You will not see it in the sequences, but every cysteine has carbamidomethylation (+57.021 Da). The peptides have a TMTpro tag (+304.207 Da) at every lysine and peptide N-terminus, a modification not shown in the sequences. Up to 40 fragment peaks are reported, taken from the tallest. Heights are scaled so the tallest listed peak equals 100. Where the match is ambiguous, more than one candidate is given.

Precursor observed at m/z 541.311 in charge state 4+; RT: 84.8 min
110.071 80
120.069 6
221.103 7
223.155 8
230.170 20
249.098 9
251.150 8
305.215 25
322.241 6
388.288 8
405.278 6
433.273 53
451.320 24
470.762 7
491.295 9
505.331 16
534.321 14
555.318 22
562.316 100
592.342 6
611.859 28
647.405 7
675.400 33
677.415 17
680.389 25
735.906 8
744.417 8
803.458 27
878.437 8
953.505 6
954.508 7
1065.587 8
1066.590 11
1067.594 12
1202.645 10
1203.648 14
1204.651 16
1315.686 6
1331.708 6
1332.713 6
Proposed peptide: QEIQHLFREPEK
Certainty: 99%
Modified residues: only the fixed ones | Formula: C85[13C]14H158N22[15N]4O27 | Calculated monoisotopic mass: 2161.2141 Da | Backbone bonds with an ion: 8 of 11 | Protein: Dolichyl-diphosphooligosaccharide--protein glycosyltransferase subunit 2 (RPN2, P04844) | Location: 524-535 | Neutral mass: 2161.215 Da | Order taken from the database: F7-E9, P10-E11
Annotated peaks:
451.320 y1
677.415 y3
555.318 y6(2+)
611.859 y7(2+)
680.389 y8(2+)
744.417 y9(2+)
433.273 b1
562.316 b2
675.400 b3
803.458 b4
470.762 b5(2+)
735.906 y9-NH3(2+)
405.278 a1
534.321 a2
647.405 a3
223.155 HL-CO internal
251.150 HL internal
110.071 imm. H
305.215 cleaved tag

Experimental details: The specimen is from Homo sapiens. Proteolysis was carried out with trypsin. MS instrument: Orbitrap Exploris 480 | fragmentation: HCD.